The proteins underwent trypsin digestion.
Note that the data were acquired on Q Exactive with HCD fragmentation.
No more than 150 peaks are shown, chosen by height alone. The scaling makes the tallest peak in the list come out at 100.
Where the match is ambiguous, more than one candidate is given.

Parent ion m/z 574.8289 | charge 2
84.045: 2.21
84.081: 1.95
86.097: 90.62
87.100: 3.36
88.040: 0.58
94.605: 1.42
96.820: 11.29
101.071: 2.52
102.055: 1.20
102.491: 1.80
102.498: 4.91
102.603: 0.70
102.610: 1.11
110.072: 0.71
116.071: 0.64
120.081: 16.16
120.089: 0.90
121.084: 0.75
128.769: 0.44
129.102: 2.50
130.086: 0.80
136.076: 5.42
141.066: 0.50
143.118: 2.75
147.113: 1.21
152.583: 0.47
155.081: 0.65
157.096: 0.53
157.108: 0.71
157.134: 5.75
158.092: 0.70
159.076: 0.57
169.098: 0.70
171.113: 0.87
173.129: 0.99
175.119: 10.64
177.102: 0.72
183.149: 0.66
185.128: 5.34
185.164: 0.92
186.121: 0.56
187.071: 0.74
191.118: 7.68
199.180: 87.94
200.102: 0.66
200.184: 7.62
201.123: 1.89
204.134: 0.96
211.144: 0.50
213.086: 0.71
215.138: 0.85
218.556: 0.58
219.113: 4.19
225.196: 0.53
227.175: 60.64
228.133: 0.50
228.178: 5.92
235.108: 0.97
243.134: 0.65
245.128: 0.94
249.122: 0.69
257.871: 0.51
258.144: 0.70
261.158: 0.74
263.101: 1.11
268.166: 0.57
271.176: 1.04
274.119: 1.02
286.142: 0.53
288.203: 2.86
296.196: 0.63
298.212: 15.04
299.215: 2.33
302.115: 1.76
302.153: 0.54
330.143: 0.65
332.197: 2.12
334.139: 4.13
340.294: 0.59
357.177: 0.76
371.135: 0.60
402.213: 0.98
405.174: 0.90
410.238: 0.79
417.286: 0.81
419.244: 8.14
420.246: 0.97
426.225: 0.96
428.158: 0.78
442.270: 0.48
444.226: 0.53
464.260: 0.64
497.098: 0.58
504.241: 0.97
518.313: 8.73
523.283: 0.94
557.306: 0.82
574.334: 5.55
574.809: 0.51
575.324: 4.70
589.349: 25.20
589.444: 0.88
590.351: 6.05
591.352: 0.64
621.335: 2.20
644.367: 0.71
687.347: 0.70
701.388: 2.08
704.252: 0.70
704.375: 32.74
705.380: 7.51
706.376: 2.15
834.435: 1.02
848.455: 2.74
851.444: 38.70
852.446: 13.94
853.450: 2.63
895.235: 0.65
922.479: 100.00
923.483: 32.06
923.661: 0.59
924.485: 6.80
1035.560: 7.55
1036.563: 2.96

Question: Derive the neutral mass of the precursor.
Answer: It is 1147.643 Da, since (m/z − 1.00728) × 2 gives that value.

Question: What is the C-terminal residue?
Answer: The residue is arginine (R).

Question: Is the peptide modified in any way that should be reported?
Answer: None to report.

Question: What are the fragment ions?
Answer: y1 (175.119), y2 (288.203), y3 (419.244), y4 (518.313), y5 (589.349), y6 (704.375), y7 (851.444), y7++ (426.225), y8 (922.479), y9 (1035.560), b2 (227.175), b3 (298.212), y1-H2O (157.108), y1-NH3 (158.092), y2-NH3 (271.176), y3-NH3 (402.213), y6-NH3 (687.347), a2 (199.180), internal AV-CO (143.118), internal LA-CO (157.134), internal DA-CO (159.076), internal AV (171.113), internal LA (185.128), internal DA (187.071), internal AF-CO (191.118), internal AF (219.113), internal FD-CO (235.108), internal FD (263.101), internal AVM (302.153), internal LAF (332.197), internal AFD (334.139), internal AFDA (405.174), Imm-L/I (86.097), Imm-D (88.040), Imm-F (120.081), Imm-L/I isotope (87.100), Imm-F isotope (121.084), a2 isotope (200.184), b2 isotope (228.178), b3 isotope (299.215), y3 isotope (420.246), y5 isotope (590.351), y5 2nd isotope (591.352), y6 isotope (705.380), y7 isotope (852.446), y7 2nd isotope (853.450), y8 isotope (923.483), y8 2nd isotope (924.485), y9 isotope (1036.563)

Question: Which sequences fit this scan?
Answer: LLAFDAVMLR [99%]

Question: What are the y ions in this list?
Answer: y1, y2, y3, y4, y5, y6, y7, y8 and y9.